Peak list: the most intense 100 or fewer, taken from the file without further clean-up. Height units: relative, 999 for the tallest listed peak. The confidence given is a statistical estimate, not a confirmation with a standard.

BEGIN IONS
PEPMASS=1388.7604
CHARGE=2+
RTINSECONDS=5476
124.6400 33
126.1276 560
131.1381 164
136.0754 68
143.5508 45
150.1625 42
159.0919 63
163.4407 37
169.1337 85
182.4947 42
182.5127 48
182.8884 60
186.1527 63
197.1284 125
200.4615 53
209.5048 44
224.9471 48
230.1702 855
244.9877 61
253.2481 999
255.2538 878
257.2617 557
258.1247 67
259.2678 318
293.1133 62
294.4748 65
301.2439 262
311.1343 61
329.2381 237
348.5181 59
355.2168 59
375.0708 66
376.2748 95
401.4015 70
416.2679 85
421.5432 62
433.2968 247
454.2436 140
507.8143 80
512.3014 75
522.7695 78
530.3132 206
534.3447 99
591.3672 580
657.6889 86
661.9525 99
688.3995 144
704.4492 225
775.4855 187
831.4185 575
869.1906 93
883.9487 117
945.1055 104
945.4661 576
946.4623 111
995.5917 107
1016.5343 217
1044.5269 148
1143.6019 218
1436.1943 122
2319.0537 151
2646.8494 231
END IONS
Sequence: (tmt)-VSNWDNVVLAYEPVWAIGTGK(tmt) (0.99)
Modified residues: a TMT 6/10/11-plex tag on the N-terminus and a TMT 6/10/11-plex tag on K21 | Molecular formula: C124[13C]8H200N28[15N]2O35 | Calculated mass: 2775.5001 Da | Matched intensity: 52% | Bonds covered: 13 of 20 | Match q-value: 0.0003 | Source protein: Triose-phosphate isomerase (KIW84_057850, A0A9D5ANH2) | Protein's organism: Pisum sativum | Order taken from the database: W4-D5, L9-W15
Peaks accounted for:
- 230.1702: cleaved tag
- 591.3672: y4
- 945.4661: b6
- 831.4185: b5
- 126.1276: reporter
- 301.2439: a1
- 433.2968: y2
- 329.2381: b1
- 704.4492: y5
- 1143.6019: b8
- 1016.5343: a7
- 530.3132: b3
- 775.4855: y6
- 131.1381: reporter
- 1044.5269: b7
- 454.2436: int(PVWA)
- 946.4623: b6 M+1
- 534.3447: y3
- 376.2748: y1
- 416.2679: b2
- 512.3014: b3-18
- 136.0754: Imm-Y
- 159.0919: Imm-W

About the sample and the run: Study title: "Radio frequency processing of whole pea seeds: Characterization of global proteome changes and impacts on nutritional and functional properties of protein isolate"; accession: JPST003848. Sample species: Lathyrus oleraceus subsp. oleraceus. Recorded for this sample: material: seed protein isolate. The digesting enzyme was trypsin. These spectra were measured on Q Exactive.